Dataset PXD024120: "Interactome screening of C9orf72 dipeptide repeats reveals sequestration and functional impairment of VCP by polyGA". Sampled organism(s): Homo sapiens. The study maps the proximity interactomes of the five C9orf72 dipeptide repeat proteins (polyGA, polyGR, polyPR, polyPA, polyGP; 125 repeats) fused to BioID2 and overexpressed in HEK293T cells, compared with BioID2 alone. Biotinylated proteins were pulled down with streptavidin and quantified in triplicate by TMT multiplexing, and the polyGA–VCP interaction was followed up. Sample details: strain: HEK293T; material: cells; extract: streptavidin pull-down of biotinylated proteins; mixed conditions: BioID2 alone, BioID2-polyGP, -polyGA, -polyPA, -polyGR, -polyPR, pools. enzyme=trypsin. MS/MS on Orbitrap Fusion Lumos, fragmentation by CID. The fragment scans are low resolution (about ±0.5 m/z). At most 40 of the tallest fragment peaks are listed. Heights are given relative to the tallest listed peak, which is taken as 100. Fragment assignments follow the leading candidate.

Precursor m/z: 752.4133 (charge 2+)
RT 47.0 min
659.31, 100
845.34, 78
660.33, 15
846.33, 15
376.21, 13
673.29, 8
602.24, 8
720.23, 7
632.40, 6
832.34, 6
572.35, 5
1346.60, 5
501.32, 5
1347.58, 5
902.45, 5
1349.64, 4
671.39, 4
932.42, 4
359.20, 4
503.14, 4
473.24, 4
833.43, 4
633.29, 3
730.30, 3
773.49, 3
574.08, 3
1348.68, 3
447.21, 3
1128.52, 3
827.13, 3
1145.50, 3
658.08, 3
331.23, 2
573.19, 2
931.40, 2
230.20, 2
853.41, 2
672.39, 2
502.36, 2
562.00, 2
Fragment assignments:
  376.21 y1
  659.31 y3
  902.45 y6
  501.32 y7++
  1145.50 y9
  503.14 b3
  602.24 b4
  673.29 b5
  730.30 b6
  845.34 b7
  331.23 a1
  660.33 y3 isotope
  846.33 b7 isotope
Suggested sequence: [TMT6plex]-ESGVAGDPWK[TMT6plex]
Match confidence: near certain
Modifications: a TMT 6/10/11-plex tag on the N-terminus and a TMT 6/10/11-plex tag on K10
Theoretical neutral mass: 1502.8135 Da
Mass error: -1.0 ppm
Bonds covered: 7 of 9
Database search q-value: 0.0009
Source protein: Lysine-rich nucleolar protein 1 (KNOP1, Q1ED39)
Position in protein: 296-305
Neutral mass: 1502.812 Da
Residues whose order the peaks leave open: S2-G3, P8-W9